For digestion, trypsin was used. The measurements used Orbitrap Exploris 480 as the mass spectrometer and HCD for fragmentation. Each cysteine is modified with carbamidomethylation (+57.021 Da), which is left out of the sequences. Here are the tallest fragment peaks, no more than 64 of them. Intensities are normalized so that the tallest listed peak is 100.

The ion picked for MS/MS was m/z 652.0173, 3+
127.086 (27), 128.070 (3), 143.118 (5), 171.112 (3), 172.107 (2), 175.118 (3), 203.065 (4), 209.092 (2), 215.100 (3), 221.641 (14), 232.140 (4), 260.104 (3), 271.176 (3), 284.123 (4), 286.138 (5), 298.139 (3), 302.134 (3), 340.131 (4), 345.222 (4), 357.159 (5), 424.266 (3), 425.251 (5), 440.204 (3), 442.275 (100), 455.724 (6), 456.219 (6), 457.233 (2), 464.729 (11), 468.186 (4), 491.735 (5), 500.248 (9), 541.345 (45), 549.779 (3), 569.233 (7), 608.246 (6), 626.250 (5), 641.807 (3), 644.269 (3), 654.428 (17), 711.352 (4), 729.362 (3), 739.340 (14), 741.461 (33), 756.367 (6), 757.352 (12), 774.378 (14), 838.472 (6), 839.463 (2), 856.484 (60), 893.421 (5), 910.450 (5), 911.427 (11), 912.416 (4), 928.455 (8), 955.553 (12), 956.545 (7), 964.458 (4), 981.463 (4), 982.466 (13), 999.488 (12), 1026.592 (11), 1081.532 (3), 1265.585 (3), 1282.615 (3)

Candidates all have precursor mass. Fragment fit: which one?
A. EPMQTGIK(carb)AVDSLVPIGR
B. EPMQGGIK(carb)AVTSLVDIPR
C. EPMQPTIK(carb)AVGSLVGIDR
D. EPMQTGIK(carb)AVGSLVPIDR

Option A. Looking at matched b and y ions, we get 19 for A, 1 for B, 1 for C and 11 for D.

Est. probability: 90%
Ion assignments: GI-CO internal 143.118, GI internal 171.112, y1+ 175.118, DS internal 203.065, b2-H2O+ 209.092, VD internal 215.100, y4++ 221.641, y2+ 232.140, MQ internal 260.104, y5++ 271.176, VDS-H2O internal 284.123, AVD internal 286.138, VDS internal 302.134, b3-H2O+ 340.131, y3+ 345.222, PMQ internal 357.159, y4-H2O+ 424.266, y4-NH3+ 425.251, y4+ 442.275, b8-H2O++ 455.724, b8-NH3++ 456.219, b8++ 464.729, b4-H2O+ 468.186, b9-NH3++ 491.735, b9++ 500.248, y5+ 541.345, b10++ 549.779, b5-H2O+ 569.233, b12-H2O++ 641.807, b6+ 644.269, y6+ 654.428, a7+ 729.362, b7-H2O+ 739.340, y7+ 741.461, b7+ 757.352, y8-H2O+ 838.472, y8-NH3+ 839.463, y8+ 856.484, b8-H2O+ 910.450, b8-NH3+ 911.427, b8+ 928.455, y9+ 955.553, b9-NH3+ 982.466, b9+ 999.488, y10+ 1026.592, b10-NH3+ 1081.532, b12-H2O+ 1282.615